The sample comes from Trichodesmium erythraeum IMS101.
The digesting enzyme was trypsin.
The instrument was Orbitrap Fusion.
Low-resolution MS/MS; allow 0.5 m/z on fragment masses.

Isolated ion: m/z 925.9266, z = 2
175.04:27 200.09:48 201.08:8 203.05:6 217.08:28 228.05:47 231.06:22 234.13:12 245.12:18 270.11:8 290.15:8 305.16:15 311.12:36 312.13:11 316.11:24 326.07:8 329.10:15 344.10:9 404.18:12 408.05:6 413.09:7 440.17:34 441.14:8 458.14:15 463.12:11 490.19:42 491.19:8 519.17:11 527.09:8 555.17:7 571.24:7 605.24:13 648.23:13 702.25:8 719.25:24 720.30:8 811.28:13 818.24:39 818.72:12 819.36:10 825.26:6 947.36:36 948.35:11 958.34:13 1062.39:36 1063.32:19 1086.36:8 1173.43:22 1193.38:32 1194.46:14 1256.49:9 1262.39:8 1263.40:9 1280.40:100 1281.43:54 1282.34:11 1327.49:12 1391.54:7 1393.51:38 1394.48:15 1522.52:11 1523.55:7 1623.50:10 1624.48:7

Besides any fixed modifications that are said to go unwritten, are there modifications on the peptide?
No modification to report.

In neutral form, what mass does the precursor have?
1849.839 Da. Working: subtract the proton mass 1.00728 from the m/z, then multiply by 2.

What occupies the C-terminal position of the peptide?
It is arginine (R).

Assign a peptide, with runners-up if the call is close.
NLTEISMDEVNDSIDR (0.99)

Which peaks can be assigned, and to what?
175.04 (y1), 290.15 (y2), 490.19 (y4), 605.24 (y5), 719.25 (y6), 818.24 (y7), 947.36 (y8), 1062.39 (y9), 1193.38 (y10), 1280.40 (y11), 1393.51 (y12), 1522.52 (y13), 1623.50 (y14), 228.05 (b2), 329.10 (b3), 458.14 (b4), 571.24 (b5), 702.25 (y6-NH3), 1262.39 (y11-H2O), 1263.40 (y11-NH3), 311.12 (b3-H2O), 440.17 (b4-H2O), 200.09 (a2), 491.19 (y4 iso1), 720.30 (y6 iso1), 948.35 (y8 iso1), 1063.32 (y9 iso1), 1194.46 (y10 iso1), 1281.43 (y11 iso1), 1394.48 (y12 iso1), 1523.55 (y13 iso1), 1624.48 (y14 iso1)

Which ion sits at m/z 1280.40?
The ion at m/z 1280.40 is y11, corresponding to the last 11 residues (SMDEVNDSIDR), charge 1+.

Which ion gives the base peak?
The peak at m/z 1280.40 is the ion y11, which here means the last 11 residues (SMDEVNDSIDR), charge 1+.

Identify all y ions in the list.
y1, y2, y4, y5, y6, y7, y8, y9, y10, y11, y12, y13 and y14.